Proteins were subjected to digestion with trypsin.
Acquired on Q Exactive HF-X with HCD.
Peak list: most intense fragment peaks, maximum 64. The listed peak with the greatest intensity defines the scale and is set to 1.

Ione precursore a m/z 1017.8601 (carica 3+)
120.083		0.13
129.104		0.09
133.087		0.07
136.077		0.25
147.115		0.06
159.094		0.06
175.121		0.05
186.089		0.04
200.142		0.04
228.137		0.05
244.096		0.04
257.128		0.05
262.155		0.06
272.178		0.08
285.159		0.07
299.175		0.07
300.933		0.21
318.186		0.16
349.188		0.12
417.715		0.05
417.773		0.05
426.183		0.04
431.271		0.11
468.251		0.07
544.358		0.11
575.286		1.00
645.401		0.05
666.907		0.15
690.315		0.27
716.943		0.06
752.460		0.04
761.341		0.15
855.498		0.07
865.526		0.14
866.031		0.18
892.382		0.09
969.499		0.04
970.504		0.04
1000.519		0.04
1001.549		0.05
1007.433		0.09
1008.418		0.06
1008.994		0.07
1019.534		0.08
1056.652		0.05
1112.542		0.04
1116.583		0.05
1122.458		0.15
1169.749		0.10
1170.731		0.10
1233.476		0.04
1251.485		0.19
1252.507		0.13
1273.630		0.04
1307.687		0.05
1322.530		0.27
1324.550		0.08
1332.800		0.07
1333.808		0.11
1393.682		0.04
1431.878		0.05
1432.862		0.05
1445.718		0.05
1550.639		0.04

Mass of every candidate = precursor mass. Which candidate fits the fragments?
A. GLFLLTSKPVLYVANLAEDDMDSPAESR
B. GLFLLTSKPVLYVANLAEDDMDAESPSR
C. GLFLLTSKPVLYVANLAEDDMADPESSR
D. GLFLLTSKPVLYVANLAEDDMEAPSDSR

Answer: C (GLFLLTSKPVLYVANLAEDDMADPESSR). Ion types: b and y; matched: 17 for A, 18 for B, 20 for C and 17 for D.

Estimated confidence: secure, 99%
What each peak is: 120.083 (imm(F)), 136.077 (imm(Y)), 175.121 (y1), 186.089 (int(AN)), 200.142 (int(NL-CO)), 228.137 (int(NL)), 262.155 (y2), 285.159 (int(VAN)), 299.175 (int(ANL)), 318.186 (b3), 349.188 (y3), 431.271 (b4), 544.358 (b5), 575.286 (y5), 645.401 (b6), 666.907 (b12++), 690.315 (y6), 761.341 (y7), 865.526 (b16++), 866.031 (b16++ isotope), 892.382 (y8), 1007.433 (y9), 1056.652 (b10), 1122.458 (y10), 1169.749 (b11), 1233.476 (y11-H2O), 1251.485 (y11), 1322.530 (y12), 1332.800 (b12), 1333.808 (b12 isotope), 1431.878 (b13)